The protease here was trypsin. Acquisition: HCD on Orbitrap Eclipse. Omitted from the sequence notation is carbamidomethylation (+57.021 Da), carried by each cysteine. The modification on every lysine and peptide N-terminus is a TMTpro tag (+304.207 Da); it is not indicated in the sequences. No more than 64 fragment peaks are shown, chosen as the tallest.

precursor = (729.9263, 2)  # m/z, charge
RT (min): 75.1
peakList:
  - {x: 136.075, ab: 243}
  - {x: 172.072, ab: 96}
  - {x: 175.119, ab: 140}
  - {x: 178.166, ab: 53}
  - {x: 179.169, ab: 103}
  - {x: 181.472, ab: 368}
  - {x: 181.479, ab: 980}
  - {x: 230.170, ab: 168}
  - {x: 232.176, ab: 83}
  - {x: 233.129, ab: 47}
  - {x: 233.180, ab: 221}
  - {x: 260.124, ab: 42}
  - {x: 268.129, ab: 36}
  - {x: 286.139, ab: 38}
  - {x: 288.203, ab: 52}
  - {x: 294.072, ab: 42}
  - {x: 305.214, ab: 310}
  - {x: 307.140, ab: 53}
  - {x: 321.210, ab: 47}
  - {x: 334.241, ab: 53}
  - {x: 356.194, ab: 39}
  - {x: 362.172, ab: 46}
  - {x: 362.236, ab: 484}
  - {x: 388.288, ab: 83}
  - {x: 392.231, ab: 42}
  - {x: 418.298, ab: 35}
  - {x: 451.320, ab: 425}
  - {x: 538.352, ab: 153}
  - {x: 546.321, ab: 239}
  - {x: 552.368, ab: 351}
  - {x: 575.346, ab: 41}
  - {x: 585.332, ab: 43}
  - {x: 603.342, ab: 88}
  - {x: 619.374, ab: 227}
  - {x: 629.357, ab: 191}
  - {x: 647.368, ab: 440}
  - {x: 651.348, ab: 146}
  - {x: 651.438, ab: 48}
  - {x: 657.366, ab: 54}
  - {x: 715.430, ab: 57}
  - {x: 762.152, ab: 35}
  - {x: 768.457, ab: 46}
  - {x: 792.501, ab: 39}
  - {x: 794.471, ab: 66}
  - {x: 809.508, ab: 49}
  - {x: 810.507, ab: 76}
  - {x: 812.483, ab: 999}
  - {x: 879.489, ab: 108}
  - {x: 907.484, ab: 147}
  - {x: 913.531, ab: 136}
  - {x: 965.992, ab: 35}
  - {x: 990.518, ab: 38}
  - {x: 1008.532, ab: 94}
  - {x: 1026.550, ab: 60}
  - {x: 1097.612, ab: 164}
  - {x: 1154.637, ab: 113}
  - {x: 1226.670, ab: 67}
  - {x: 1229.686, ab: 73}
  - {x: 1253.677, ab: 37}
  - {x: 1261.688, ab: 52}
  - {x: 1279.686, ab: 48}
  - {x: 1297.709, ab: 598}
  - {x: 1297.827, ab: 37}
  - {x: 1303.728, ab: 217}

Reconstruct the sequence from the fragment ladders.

The neutral mass calculated from the precursor m/z 729.9263 and charge 2+ is 1457.838 Da.

y ions, from the C-terminus, starting at water plus a proton (19.018):
y1 451.320: +432.302 = K(+304.21)
y2 552.368: +101.048 = T
y3 715.430: +163.062 = Y
y4 812.483: +97.053 = P
y5 913.531: +101.048 = T
y7 1097.612: +184.081 = possibly P + S (order not shown)
Last y ion to whole peptide (MH+): 361.23 = G with the terminal +304.21

b series (read from the N-terminus; start 1.007, a proton):
b1 362.236: +361.229 = G with the terminal +304.21
b3 546.321: +184.085 = possibly P + S (order not shown)
b4 647.368: +101.047 = T
b6 907.484: +260.116 = possibly L/I + M(+15.99), or P + Y (order not shown)
b7 1008.532: +101.048 = T
Whole peptide (MH+, less water) minus the last b ion: 432.30 = K(+304.21)

What the steps support is G<gap 184.085>TPYTK; they leave the rest open.

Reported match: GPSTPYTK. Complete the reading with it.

PS accounts for the 184.085 gap (calc. 184.085).
The whole peptide comes to 1457.838 Da, against 1457.838 measured.

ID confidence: 99%
Fragment ions: y4 (812.483), b1 (362.236), b4 (647.368), y1 (451.320), y2 (552.368), cleaved tag (305.214), immonium Y (136.075), b3 (546.321), a4 (619.374), b4-H2O (629.357), y7 (1097.612), b6 (907.484), y5 (913.531), a6 (879.489), b7 (1008.532), y4-H2O (794.471), y3 (715.430), a1 (334.241), int(TPY) (362.172), int(PST) (286.139), b7-H2O (990.518), int(PST-H2O) (268.129)